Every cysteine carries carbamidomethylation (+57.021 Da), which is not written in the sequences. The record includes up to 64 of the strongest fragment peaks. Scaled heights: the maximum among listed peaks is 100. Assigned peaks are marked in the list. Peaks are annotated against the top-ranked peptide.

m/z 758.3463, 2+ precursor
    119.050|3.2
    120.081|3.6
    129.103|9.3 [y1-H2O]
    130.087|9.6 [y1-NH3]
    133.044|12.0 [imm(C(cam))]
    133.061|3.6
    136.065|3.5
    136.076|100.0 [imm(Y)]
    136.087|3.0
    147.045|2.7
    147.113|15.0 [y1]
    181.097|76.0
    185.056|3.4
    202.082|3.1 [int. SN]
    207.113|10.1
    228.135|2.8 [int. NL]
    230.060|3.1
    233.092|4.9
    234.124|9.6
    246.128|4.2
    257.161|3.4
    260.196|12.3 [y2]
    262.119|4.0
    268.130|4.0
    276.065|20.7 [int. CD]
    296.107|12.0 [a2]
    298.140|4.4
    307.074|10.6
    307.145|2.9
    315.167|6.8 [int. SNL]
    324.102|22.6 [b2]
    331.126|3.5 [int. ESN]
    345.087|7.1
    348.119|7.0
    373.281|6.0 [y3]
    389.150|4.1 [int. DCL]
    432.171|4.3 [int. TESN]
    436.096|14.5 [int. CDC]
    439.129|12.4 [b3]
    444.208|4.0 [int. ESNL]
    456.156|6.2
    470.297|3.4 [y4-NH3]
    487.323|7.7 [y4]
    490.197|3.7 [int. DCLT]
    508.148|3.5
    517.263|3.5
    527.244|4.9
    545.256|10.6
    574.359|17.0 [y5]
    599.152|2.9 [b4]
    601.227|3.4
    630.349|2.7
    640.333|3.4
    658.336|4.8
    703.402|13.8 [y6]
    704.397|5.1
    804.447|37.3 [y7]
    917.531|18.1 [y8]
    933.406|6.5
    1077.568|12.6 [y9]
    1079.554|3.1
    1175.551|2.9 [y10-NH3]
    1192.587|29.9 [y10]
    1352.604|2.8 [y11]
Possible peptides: {"YCDCLTESNLIK": "confident"}
Modifications: only the fixed ones | Formula: C63H102N16O23S2 | Calculated mass: 1514.6745 Da | Precursor mass error: +2.3 ppm | Bonds covered: 11 of 11 | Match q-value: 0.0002 | Source protein: Protein-glutamine gamma-glutamyltransferase 2 (TGM2, A0A0B8RZZ6) | Residues: 551-562 | Species: Sus scrofa | Observed mass: 1514.678 Da | Residues whose order the peaks leave open: none

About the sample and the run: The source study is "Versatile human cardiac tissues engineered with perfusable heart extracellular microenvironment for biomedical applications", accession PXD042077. The material is from Sus scrofa domesticus. The sample: material: decellularized heart extracellular matrix hydrogel. Protein digestion was performed with trypsin. For these measurements the instrument was Q Exactive HF and fragmentation was done by HCD.